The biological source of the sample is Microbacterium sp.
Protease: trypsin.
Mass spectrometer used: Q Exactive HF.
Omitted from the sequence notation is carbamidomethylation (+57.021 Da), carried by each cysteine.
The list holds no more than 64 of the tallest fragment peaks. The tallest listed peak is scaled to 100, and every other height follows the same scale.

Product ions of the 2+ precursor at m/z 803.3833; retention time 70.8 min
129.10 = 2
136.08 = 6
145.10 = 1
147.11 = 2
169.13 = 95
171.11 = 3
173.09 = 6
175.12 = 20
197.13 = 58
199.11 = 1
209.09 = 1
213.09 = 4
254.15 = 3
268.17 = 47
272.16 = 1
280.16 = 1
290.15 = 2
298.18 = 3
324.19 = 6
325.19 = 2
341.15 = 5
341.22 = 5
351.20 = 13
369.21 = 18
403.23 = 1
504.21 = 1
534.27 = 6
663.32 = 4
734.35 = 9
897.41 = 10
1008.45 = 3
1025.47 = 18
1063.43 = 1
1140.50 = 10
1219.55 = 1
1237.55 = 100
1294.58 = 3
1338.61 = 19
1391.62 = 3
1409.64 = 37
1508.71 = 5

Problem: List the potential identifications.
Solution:
1. PVATPDQYAEMLDR - 99%

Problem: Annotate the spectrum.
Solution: 136.08 (Y immonium) | 145.10 (AT-CO internal) | 169.13 (a2+) | 171.11 (VA internal) | 173.09 (AT internal) | 175.12 (y1+) | 197.13 (b2+) | 199.11 (TP internal) | 213.09 (PD internal) | 254.15 (VAT-H2O internal) | 268.17 (b3+) | 272.16 (VAT internal) | 290.15 (y2+) | 341.15 (PDQ internal) | 341.22 (a4+) | 351.20 (b4-H2O+) | 369.21 (b4+) | 403.23 (y3+) | 504.21 (PDQY internal) | 534.27 (y4+) | 663.32 (y5+) | 734.35 (y6+) | 897.41 (y7+) | 1008.45 (y8-NH3+) | 1025.47 (y8+) | 1140.50 (y9+) | 1219.55 (y10-H2O+) | 1237.55 (y10+) | 1338.61 (y11+) | 1391.62 (y12-H2O+) | 1409.64 (y12+) | 1508.71 (y13+)

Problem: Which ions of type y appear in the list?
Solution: y1, y2, y3, y4, y5, y6, y7, y8, y9, y10, y11, y12 and y13.